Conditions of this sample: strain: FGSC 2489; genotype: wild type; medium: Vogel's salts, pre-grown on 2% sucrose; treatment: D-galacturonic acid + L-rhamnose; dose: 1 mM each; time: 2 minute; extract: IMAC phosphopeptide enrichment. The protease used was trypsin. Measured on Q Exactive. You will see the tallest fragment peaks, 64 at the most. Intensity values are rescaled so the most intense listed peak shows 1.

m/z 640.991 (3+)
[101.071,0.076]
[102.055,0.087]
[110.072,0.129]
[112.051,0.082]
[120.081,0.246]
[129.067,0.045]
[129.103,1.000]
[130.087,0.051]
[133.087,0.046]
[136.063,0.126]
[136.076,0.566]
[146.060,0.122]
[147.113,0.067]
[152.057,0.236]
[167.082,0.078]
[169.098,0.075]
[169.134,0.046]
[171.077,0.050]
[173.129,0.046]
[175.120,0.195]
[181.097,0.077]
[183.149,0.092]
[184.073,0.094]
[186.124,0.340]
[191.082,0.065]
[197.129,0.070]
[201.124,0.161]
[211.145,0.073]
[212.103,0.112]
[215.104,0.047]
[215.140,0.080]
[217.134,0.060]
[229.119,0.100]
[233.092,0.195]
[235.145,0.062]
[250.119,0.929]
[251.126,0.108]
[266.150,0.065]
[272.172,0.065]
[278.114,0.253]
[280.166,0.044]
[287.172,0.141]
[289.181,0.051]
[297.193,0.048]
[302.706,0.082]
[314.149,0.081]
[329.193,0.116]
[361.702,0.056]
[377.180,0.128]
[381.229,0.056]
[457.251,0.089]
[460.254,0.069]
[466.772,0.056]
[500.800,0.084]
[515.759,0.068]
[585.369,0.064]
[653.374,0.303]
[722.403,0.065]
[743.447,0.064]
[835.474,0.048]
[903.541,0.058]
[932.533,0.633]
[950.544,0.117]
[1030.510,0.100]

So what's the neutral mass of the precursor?
In daltons, 1919.951, from (m/z − 1.00728) × 3.

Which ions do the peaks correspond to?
{"175.12": "y1 +R", "272.17": "y2 +P", "329.19": "y3 +G", "457.25": "y4 +Q", "653.37": "y6 +PV", "1030.51": "y9 +PLS[Phospho]", "515.76": "y9²⁺", "278.11": "b2 +NY", "377.18": "b3 +V", "361.70": "y7-H3PO4²⁺", "835.47": "y8-H3PO4", "932.53": "y9-H3PO4", "466.77": "y9-H3PO4²⁺", "250.12": "a2", "169.13": "internal PV-CO", "183.15": "internal PL-CO", "186.12": "internal GK", "197.13": "internal PV", "201.12": "internal DL-CO", "211.15": "internal PL", "215.10": "internal VD", "215.14": "internal LT", "229.12": "internal DL", "287.17": "internal TGK", "101.07": "immonium Q", "136.08": "immonium Y"}

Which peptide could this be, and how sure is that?
1. NYVDLTGKPLS[Phospho]PVQGPR (confidence 99%)